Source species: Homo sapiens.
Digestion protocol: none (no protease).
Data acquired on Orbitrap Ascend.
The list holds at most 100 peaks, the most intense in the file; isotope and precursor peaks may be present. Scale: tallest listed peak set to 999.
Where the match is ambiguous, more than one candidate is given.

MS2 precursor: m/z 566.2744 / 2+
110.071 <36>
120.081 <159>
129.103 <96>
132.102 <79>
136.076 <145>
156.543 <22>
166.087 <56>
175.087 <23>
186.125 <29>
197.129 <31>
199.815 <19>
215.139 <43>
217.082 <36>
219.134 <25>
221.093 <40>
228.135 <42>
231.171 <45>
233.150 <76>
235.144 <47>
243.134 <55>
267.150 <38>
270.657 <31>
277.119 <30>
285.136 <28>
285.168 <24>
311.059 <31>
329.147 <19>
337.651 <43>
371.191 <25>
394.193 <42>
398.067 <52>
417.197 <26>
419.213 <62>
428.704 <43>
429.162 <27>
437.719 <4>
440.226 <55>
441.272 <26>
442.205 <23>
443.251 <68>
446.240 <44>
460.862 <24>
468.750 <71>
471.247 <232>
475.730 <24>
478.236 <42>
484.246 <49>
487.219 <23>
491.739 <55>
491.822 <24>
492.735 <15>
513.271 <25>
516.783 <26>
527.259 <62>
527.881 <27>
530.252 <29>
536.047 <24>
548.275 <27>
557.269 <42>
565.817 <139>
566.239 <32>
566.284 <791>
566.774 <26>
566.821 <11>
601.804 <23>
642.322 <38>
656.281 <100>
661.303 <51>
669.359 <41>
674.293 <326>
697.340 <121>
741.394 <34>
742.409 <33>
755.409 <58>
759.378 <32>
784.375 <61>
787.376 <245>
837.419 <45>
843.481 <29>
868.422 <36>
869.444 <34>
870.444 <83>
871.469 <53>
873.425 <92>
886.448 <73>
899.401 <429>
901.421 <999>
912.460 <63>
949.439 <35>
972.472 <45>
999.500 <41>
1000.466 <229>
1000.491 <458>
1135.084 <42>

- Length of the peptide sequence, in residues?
  Number of residues: 9.

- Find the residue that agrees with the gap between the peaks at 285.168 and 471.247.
  The gap equals 186.079 and corresponds to tryptophan (W), which has a residue mass of 186.079.

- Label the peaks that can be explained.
  132.10	y1 +L
233.15	y2 +T
661.30	y6
285.17	b2 +RQ
471.25	b3 +W
697.34	b5 +PE
784.38	b6 +S
899.40	b7 +D
215.14	y2-18
417.20	y4-18
443.25	a3
557.27	precursor-18^2
429.16	internal PESD

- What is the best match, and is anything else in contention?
  RQWPESDTL [confident, 99%]
Probably co-isolated: RPADSM[Oxidation]LNVL (2+), giving y2 231.17, b4 440.23, b5 527.26, b6 674.29, b7 787.38, b8 901.42, b9 1000.49